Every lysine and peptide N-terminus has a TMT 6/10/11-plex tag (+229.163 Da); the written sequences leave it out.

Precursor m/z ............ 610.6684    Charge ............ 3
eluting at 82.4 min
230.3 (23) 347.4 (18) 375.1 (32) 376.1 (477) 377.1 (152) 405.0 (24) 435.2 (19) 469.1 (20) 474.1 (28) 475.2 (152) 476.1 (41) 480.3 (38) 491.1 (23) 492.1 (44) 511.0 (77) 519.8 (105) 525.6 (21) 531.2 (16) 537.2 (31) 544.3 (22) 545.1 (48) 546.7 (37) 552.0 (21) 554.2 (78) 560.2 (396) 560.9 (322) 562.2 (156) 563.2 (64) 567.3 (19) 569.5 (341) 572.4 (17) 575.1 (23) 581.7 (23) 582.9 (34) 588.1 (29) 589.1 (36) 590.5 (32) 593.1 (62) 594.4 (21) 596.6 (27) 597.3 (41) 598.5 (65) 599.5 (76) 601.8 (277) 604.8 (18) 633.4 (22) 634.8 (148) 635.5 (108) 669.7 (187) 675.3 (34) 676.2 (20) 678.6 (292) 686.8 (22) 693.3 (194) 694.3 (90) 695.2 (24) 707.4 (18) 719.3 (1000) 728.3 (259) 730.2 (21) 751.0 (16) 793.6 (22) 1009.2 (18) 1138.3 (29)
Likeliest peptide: AFATMGETVMSVK
Reliability: 99%
Elemental formula: C75[13C]8H138N16[15N]2O23S2 | Theoretical neutral mass: 1828.9833 Da | Bonds covered: 5 of 12 | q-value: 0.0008 | Protein: tRNA selenocysteine 1-associated protein 1 (TRNAU1AP, Q9NX07) | Protein positions: 22-34 | Species: Homo sapiens
Peak annotations:
376.1: y1
377.1: y1+i
475.2: y2
476.1: y2+i
519.8: b8²⁺
544.3: y3-H2O
560.2: b9-H2O²⁺
562.2: y3
563.2: y3+i
569.5: b9²⁺
634.8: b10²⁺
669.7: b11-H2O²⁺ or b11-NH3²⁺
675.3: y4-H2O
678.6: b11²⁺
693.3: y4
694.3: y4+i
728.3: b12²⁺

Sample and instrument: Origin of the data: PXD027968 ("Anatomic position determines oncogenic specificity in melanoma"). organism=Homo sapiens. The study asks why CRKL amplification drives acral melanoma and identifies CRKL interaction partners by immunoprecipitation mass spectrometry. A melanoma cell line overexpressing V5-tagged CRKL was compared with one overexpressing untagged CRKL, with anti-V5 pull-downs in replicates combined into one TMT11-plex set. Sample details: strain: WM3918; material: melanoma cells; genotype: CRKL overexpression; extract: anti-V5 immunoprecipitation; multiplexed groups: V5-tagged CRKL bait (6 replicates) and untagged CRKL control (5 replicates). Protease used: trypsin. Spectra were recorded on Orbitrap Fusion Lumos using CID fragmentation. Fragment m/z values are accurate only to about 0.5.